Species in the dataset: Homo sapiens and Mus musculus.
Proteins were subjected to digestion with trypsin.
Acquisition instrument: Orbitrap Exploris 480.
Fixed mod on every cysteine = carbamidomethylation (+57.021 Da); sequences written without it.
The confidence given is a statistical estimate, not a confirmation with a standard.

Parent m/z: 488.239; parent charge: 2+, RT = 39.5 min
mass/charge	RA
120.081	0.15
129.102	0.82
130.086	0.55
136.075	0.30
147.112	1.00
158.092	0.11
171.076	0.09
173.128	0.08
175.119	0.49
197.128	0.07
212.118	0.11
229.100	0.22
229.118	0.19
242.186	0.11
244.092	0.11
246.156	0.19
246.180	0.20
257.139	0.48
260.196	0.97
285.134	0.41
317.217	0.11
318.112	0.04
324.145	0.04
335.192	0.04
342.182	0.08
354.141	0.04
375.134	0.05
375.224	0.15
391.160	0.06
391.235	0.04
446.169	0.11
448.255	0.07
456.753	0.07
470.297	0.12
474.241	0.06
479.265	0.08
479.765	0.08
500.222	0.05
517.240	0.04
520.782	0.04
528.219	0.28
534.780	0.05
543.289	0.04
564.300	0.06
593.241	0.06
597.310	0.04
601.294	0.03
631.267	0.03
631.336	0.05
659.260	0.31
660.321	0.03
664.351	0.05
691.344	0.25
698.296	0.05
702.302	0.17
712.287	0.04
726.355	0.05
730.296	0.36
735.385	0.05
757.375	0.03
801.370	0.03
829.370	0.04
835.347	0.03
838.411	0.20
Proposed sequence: HFGGEMAVK
Match confidence: 99%
Modifications: none
Source protein: TATA-binding protein-associated factor 172 (BTAF1, O14981)
Precursor neutral mass: 974.463 Da
Ion assignments:
mz,ion
120.081,Imm-F
129.102,y(1)-H2O
130.086,y(1)-NH3
147.112,y(1)
244.092,GGE internal
246.180,y(2)
257.139,a(2)
285.134,b(2)
317.217,y(3)
318.112,GEM internal
324.145,b(3)-H2O
375.134,GGEM internal
391.160,FGGE internal
448.255,y(4)
500.222,a(5)
528.219,b(5)
631.267,a(6)
659.260,b(6)
691.344,y(7)
702.302,a(7)
712.287,b(7)-H2O
730.296,b(7)
801.370,a(8)
829.370,b(8)
838.411,y(8)